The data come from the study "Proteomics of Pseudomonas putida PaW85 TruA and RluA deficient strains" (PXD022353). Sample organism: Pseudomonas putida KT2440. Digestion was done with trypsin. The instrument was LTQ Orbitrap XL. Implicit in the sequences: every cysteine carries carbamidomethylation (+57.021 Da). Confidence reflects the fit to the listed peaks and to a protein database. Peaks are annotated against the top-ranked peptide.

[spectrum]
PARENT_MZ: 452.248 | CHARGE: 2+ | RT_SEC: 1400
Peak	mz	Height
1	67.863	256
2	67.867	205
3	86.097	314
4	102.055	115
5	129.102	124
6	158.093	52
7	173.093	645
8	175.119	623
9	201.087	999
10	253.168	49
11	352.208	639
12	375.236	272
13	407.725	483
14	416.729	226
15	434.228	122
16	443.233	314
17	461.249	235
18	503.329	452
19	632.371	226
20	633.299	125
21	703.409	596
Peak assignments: E immonium (102.055); y1-NH3 (158.093); a2 (173.093); y1 (175.119); b2 (201.087); y6++ (352.208); y3 (375.236); y7-H2O++ (407.725); y7++ (416.729); y4 (503.329); y5 (632.371); y6 (703.409)
Possible identities:
1. AEAEKTVR [very strong]
PTMs: none
Elemental formula: C37H66N12O14
Matched intensity: 75%
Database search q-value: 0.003
From protein: Small ribosomal subunit protein uS17 (rpsQ, Q88QM6)
Location: 2-9
Species: Pseudomonas putida
Order not shown by the fragments: T6-V7